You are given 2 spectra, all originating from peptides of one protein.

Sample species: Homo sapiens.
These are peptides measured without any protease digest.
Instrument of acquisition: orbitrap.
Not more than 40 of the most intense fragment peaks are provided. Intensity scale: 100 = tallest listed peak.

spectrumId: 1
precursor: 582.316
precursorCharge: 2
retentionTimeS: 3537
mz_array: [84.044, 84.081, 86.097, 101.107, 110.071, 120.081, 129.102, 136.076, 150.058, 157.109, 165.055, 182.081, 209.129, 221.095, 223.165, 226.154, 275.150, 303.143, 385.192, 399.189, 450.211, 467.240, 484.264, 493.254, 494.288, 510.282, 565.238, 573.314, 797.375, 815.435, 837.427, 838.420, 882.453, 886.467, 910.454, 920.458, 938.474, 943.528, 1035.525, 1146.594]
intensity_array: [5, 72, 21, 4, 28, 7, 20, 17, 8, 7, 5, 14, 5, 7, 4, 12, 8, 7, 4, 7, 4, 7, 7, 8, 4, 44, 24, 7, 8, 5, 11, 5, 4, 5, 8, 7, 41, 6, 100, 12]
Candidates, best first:
#1 KPTAERFIAM (0.99)
Fragment annotation: 150.058 y1; 221.095 y2; 837.427 y7; 938.474 y8; 1035.525 y9; 226.154 b2; 943.528 b8; 920.458 y8-H2O; 209.129 b2-NH3; 101.107 a1; 573.314 parent-H2O++; 399.189 internal PTAE; 84.044 imm E-H2O; 84.081 imm K-NH3; 86.097 imm L/I; 120.081 imm F

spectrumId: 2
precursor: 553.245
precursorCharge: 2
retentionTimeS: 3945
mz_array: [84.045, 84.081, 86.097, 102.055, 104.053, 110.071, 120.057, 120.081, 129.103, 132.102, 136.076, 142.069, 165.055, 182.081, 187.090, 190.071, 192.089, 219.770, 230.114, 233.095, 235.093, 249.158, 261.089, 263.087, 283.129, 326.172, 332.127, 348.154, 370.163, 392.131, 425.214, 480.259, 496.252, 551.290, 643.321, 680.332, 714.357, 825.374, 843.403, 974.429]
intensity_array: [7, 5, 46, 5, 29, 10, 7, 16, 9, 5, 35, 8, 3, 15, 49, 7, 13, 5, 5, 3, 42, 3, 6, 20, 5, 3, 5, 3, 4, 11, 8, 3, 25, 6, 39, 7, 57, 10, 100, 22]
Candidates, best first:
#1 MMEAFASRY (0.99)
Fragment annotation: 182.081 y1; 425.214 y3; 496.252 y4; 643.321 y5; 714.357 y6; 843.403 y7; 263.087 b2; 392.131 b3; 235.093 a2; 233.095 internal ME-CO; 261.089 internal ME; 332.127 internal MEA; 348.154 internal EAF; 84.045 imm E-H2O; 102.055 imm E; 104.053 imm M; 120.081 imm F; 136.076 imm Y

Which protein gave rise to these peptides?
Cytohesin-3 (CYTH3, O43739).

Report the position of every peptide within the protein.
MMEAFASRY (168-176), KPTAERFIAM (212-221).

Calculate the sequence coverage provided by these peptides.
Residues covered: 19; residues in the protein: 400; coverage: 5%.